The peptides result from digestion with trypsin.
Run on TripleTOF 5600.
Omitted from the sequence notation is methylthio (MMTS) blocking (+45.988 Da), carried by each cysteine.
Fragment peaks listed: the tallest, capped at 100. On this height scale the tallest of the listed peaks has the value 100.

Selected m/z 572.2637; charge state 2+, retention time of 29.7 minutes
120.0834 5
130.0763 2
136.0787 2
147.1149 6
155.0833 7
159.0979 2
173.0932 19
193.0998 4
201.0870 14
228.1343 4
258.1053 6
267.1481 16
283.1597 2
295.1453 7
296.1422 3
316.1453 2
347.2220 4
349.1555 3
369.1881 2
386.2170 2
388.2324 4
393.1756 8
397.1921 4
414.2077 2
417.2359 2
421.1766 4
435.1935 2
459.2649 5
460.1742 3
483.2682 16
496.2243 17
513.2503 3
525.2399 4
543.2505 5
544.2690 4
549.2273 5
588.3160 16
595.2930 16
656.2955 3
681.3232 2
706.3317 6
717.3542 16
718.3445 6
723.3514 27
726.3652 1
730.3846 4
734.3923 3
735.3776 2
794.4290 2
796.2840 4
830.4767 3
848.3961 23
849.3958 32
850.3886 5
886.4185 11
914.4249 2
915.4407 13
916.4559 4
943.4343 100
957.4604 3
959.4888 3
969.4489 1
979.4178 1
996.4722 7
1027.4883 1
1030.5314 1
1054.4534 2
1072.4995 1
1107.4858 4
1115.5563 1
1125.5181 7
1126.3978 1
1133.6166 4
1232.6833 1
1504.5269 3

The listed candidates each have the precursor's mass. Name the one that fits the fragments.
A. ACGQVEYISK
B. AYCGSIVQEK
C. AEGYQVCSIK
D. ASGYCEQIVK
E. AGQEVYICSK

C (AEGYQVCSIK).

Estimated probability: 0.99
What each peak is: y1 = 147.11, a2 = 173.09, b2 = 201.09, int QV = 228.13, b3 = 258.11, y3 = 347.22, int GYQ = 349.16, a4 = 393.18, b4 = 421.18, y7-NH3++ = 435.19, y4 = 496.22, b5 = 549.23, y5 = 595.29, y6-NH3 = 706.33, y6 = 723.35, y7 = 886.42, y8 = 943.43, b9-H2O = 979.42, y9-H2O = 1054.45, y9 = 1072.50